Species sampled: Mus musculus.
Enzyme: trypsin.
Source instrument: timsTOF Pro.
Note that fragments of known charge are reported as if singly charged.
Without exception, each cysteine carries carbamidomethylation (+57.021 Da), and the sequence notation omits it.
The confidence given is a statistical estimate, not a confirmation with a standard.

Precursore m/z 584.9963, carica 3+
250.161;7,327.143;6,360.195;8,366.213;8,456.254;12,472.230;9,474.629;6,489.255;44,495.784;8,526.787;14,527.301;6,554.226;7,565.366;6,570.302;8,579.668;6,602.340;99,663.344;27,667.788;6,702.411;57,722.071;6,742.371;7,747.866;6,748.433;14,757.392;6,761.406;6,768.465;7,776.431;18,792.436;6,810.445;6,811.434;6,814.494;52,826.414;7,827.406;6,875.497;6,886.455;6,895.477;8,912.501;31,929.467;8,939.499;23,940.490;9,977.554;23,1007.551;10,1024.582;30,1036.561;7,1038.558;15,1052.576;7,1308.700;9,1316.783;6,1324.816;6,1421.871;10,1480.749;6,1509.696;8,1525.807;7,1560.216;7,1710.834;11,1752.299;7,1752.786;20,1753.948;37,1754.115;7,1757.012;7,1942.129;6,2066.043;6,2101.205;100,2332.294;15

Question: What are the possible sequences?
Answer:
  NKKEYIYLVIQWR - high, 99%

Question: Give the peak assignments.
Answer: y3-NH3 at 472.230, y3 at 489.255, b8^2 at 526.787, y4 at 602.340, b5 at 663.344, a6 at 748.433, b6 at 776.431, y6 at 814.494, b7 at 939.499, y7 at 977.554, a8 at 1024.582, b8 at 1052.576